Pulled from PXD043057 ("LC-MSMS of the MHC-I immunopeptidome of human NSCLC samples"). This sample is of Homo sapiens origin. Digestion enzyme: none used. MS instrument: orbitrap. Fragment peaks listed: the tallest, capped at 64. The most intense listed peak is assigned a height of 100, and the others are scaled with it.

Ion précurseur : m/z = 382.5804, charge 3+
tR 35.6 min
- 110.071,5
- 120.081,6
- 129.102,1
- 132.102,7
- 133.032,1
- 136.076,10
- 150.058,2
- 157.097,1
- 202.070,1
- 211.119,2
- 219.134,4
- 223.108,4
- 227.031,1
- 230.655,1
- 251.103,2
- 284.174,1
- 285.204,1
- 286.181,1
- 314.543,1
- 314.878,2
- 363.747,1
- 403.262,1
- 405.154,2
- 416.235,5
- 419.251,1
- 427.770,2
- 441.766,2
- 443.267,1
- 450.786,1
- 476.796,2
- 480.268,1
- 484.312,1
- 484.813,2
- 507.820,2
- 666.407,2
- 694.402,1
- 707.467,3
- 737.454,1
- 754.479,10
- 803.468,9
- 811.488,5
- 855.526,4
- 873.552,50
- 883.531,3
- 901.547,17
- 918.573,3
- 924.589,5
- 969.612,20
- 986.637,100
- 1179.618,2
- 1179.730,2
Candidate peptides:
#1 ARKKRNFIL | 0.99
Explained intensity: 31%
Bond coverage: 3 of 8
Source protein: Heterogeneous nuclear ribonucleoprotein U (HNRNPU, Q00839)
Stretches of unproven order: A1-N6
Identified fragments:
- 110.071,5 [?]
- 120.081,6 [immonium F]
- 129.102,1 [?]
- 132.102,7 [y1]
- 133.032,1 [?]
- 136.076,10 [?]
- 150.058,2 [?]
- 157.097,1 [?]
- 202.070,1 [?]
- 211.119,2 [b2-NH3]
- 219.134,4 [?]
- 223.108,4 [?]
- 227.031,1 [?]
- 230.655,1 [?]
- 251.103,2 [?]
- 284.174,1 [?]
- 285.204,1 [?]
- 286.181,1 [?]
- 314.543,1 [?]
- 314.878,2 [?]
- 363.747,1 [?]
- 403.262,1 [?]
- 405.154,2 [?]
- 416.235,5 [?]
- 419.251,1 [?]
- 427.770,2 [?]
- 441.766,2 [?]
- 443.267,1 [?]
- 450.786,1 [?]
- 476.796,2 [?]
- 480.268,1 [?]
- 484.312,1 [?]
- 484.813,2 [?]
- 507.820,2 [b8++]
- 666.407,2 [?]
- 694.402,1 [?]
- 707.467,3 [?]
- 737.454,1 [b6-NH3]
- 754.479,10 [b6]
- 803.468,9 [?]
- 811.488,5 [?]
- 855.526,4 [?]
- 873.552,50 [a7]
- 883.531,3 [b7-H2O]
- 901.547,17 [b7]
- 918.573,3 [?]
- 924.589,5 [?]
- 969.612,20 [?]
- 986.637,100 [?]
- 1179.618,2 [?]
- 1179.730,2 [?]